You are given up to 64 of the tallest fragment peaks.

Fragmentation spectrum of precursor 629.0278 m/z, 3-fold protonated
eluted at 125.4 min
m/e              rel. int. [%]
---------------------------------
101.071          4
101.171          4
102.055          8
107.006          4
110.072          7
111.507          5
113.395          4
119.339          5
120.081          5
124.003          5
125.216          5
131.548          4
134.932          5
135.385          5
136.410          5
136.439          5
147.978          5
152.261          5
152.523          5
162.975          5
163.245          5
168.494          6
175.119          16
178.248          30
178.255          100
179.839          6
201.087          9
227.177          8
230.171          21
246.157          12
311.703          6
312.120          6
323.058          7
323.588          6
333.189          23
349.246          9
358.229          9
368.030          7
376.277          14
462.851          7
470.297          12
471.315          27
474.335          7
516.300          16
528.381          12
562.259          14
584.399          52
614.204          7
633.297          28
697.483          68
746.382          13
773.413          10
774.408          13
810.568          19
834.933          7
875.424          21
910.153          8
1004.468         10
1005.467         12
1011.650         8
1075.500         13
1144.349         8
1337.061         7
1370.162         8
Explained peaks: 697.483: b_5, 584.399: b_4, 633.297: y_6, 471.315: b_3, 333.189: y_3, 875.424: y_8, 230.171: intact tag, 810.568: b_6, 175.119: y_1, 562.259: y_5, 746.382: y_7, 1075.500: y_10, 246.157: y_2, 1005.467: y_9 M+1, 1004.468: y_9, 358.229: b_2, 201.087: internal AE, 102.055: imm E, 227.177: internal LI
Proposed peptides:
1. [+229.1629]-AGLILLAEELANDSAR (prob. 99%)
Chemical formula: C79[13C]4H142N21[15N]O27
Precursor error: +5.1 ppm
Bond coverage: 13 of 15
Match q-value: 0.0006
Protein: Pyridoxal 5'-phosphate synthase subunit PdxT (pdxT, B8FZR4)
Residues: 80-95
Taxon: Desulfitobacterium hafniense

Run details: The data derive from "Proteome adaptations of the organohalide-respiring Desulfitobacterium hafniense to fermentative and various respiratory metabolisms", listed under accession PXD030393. The sample comes from Desulfitobacterium hafniense DCB-2. Sample conditions: strain: DCB-2; material: cells; extract: OFF-Gel peptide fraction; fraction: 01. Digestion protease: trypsin. Instrument: Orbitrap Fusion Lumos; fragmentation: HCD.